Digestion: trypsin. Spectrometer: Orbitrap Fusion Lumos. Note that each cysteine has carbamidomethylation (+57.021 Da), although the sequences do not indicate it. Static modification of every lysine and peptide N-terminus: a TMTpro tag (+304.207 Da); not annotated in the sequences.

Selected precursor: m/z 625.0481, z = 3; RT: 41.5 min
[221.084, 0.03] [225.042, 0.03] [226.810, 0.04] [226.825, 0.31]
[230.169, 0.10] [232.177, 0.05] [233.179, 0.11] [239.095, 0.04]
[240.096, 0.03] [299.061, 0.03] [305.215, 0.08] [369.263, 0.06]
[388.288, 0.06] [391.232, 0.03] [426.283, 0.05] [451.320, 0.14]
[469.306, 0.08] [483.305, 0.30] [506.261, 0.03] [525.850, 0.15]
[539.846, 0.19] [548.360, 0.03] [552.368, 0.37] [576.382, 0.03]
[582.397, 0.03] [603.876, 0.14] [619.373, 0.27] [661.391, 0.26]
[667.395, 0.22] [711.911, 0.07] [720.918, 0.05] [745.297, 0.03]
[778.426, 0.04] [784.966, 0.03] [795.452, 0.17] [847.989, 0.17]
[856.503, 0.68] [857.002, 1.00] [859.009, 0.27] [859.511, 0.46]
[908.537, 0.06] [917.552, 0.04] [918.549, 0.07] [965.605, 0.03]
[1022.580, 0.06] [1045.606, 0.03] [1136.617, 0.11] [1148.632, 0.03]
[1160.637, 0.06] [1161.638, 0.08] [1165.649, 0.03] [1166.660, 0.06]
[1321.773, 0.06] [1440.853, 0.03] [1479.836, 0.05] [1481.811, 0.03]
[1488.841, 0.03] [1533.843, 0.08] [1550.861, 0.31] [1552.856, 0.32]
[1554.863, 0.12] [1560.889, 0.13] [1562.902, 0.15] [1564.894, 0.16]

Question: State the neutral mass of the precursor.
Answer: By the relation M = (m/z − 1.00728) × 3, M is 1872.122 Da.

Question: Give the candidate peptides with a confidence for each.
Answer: KNNLQDTK, almost certain, 99%

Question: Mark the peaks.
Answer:
305.215 → tag ion
369.263 → b1^2+
426.283 → b2^2+
451.320 → y1
483.305 → b3^2+
539.846 → b4^2+
552.368 → y2
603.876 → b5^2+
619.373 → p-NH3^3+
661.391 → b6^2+
667.395 → y3
711.911 → b7^2+
778.426 → y4-NH3
795.452 → y4
908.537 → y5
965.605 → b3
1022.580 → y6
1136.617 → y7
1321.773 → b6

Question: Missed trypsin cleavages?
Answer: The missed-cleavage count is 1, with no cut after K1.

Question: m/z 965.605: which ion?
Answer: m/z 965.605 is due to b3, that is, the first 3 residues (KNN), charge 1+.

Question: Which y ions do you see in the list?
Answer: y1, y2, y3, y4, y5, y6 and y7.